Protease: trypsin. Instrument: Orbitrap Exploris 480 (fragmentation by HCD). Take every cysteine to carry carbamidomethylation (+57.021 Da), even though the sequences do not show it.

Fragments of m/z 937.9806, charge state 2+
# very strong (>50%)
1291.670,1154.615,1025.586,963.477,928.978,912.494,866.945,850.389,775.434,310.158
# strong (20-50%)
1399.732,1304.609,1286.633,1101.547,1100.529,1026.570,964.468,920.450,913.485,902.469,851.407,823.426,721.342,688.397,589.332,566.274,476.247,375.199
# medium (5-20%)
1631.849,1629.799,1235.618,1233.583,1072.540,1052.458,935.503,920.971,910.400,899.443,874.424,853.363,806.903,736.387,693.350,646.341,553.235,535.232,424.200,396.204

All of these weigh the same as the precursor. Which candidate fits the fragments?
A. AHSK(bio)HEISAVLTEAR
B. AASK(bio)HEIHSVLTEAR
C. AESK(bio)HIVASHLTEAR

B = AASK(bio)HEIHSVLTEAR. The b and y ion matches total 8 for A, 20 for B and 7 for C.

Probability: 90%
Annotation:
y3	375.199
y4	476.247
b4-H2O	566.274
y5	589.332
y11 2+	646.341
y6	688.397
a5	693.350
b5	721.342
y7	775.434
b13-NH3 2+	806.903
y12 2+	823.426
b6	850.389
y13 2+	866.945
y14 2+	902.469
y8	912.494
precursor-H2O 2+	928.978
b7	963.477
y9	1025.586
a8	1072.540
b8	1100.529
y10	1154.615
b10	1286.633
y11	1291.670
b11	1399.732
b13	1629.799